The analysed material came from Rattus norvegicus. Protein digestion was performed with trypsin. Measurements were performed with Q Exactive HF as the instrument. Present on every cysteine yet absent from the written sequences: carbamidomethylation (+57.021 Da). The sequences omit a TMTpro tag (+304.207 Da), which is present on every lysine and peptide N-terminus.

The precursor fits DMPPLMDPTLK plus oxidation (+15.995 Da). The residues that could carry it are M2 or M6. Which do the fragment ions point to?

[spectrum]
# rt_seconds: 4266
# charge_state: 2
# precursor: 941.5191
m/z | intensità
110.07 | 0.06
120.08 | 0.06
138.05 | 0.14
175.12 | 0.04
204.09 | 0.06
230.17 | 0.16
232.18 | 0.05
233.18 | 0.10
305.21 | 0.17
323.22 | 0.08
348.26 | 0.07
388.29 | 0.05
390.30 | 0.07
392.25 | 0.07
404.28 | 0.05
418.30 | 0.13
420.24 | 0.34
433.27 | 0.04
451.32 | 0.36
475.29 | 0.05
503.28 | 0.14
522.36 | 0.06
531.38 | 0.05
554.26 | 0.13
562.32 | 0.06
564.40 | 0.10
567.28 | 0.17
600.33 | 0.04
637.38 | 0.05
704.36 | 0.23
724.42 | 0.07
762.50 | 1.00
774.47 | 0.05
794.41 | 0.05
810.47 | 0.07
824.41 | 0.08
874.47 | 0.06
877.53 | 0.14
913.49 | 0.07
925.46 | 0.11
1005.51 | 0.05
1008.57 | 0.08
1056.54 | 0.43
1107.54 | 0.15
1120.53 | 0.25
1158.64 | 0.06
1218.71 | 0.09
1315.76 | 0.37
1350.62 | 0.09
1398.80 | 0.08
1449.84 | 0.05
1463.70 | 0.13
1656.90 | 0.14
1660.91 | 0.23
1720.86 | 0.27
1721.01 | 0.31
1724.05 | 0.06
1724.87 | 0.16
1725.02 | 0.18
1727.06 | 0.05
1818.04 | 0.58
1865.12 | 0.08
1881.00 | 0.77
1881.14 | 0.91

M2 bears the modification, and the peptide is DM[Oxidation]PPLMDPTLK. b2 at 567.28, y8 at 1218.71 and y9 at 1315.76 can be explained by M2 but not by M6.

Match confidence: almost certain, 99%
Peak labels: 305.21 -> tag ion; 392.25 -> a1; 420.24 -> b1; 451.32 -> y1; 503.28 -> b2-64; 554.26 -> internal PPLMD; 564.40 -> y2; 567.28 -> b2; 600.33 -> b3-64; 762.50 -> y4; 810.47 -> b5-64; 874.47 -> b5; 877.53 -> y5; 1005.51 -> b6; 1008.57 -> y6; 1056.54 -> b7-64; 1120.53 -> b7; 1218.71 -> y8; 1315.76 -> y9; 1398.80 -> y10-64